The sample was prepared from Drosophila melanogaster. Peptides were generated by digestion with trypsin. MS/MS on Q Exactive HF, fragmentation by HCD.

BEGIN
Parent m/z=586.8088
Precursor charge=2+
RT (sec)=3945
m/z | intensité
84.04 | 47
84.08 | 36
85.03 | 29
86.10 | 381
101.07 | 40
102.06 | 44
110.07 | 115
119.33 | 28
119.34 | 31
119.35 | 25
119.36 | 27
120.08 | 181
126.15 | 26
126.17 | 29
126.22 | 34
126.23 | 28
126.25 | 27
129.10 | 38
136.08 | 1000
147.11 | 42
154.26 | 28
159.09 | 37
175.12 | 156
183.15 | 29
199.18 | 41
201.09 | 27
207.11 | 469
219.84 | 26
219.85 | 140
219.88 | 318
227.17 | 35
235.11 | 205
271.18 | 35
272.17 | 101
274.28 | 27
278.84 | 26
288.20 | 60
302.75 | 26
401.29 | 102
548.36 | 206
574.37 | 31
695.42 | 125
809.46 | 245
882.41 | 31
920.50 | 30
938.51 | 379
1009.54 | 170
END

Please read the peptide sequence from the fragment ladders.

Precursor neutral mass is 1171.603 Da (m/z 586.8088, charge state 2+).

y series, C-terminal residue first, counted from water plus a proton (19.018):
y1 175.12: +156.10 = R
y2 288.20: +113.08 = L/I
y3 401.29: +113.09 = L/I
y4 548.36: +147.07 = F
y5 695.42: +147.06 = F
y6 809.46: +114.04 = N
y7 938.51: +129.05 = E
y8 1009.54: +71.03 = A
From: last y ion; to: whole peptide (MH+); difference: 163.07 = Y

YAENFFLLR is the matched peptide, and its calculated mass is 1171.603 Da. Caveat: nothing in these steps tells L from I.

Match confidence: high, 99%
Annotation:
  136.08 immonium Y
  207.11 a2
  86.10 immonium L/I
  938.51 y7
  809.46 y6
  548.36 y4
  235.11 b2
  120.08 immonium F
  1009.54 y8
  175.12 y1
  695.42 y5
  401.29 y3
  288.20 y2
  84.04 immonium E-H2O
  102.06 immonium E
  199.18 internal LL-CO
  227.17 internal LL
  271.18 y2-NH3
  920.50 y7-H2O
  201.09 internal AE